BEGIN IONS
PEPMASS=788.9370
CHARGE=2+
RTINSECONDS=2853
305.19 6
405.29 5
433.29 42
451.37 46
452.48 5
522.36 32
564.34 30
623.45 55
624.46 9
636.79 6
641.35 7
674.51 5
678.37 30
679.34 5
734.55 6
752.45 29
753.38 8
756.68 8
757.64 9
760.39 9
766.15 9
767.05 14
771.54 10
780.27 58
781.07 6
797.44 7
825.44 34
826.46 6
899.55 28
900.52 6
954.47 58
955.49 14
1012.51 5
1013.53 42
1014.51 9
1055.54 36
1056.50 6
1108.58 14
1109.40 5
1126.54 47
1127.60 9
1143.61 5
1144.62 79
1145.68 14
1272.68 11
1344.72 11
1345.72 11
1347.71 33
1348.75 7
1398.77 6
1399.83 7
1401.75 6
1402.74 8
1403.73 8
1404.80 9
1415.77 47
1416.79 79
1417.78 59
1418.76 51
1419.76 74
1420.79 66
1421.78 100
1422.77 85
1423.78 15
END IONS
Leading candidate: (tmtpro)-QMNFETAK(tmtpro) (99%)
Modifications: a TMTpro tag on the N-terminus and a TMTpro tag on K8; Elemental formula: C57[13C]14H115N13[15N]4O20S; Matched intensity: 49%; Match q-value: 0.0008; From protein: Non-selective voltage-gated ion channel VDAC1 (VDAC1, P21796); Precursor neutral mass: 1575.859 Da
Peak annotations:
1144.62 → y7
954.47 → b5
780.27 → prec-H2O²⁺
623.45 → y3
1126.54 → b7
451.37 → y1
1013.53 → y6
433.29 → b1
1055.54 → b6
825.44 → b4
522.36 → y2
678.37 → b3
564.34 → b2
752.45 → y4
899.55 → y5
1145.68 → y7+i
1108.58 → b7-H2O
955.49 → b5+i
1014.51 → y6+i
624.46 → y3+i
753.38 → y4+i
797.44 → a4
900.52 → y5+i
826.46 → b4+i
1056.50 → b6+i
734.55 → y4-H2O
405.29 → a1
452.48 → y1+i
1109.40 → b7-H2O+i
679.34 → b3+i

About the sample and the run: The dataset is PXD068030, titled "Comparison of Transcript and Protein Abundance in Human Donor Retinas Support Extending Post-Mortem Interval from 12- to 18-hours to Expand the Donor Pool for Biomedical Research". The analysed material came from Homo sapiens. The protein sample was treated with trypsin for digestion. Instrument: Orbitrap Eclipse (fragmentation by CID). Fragment m/z values are accurate only to about 0.5.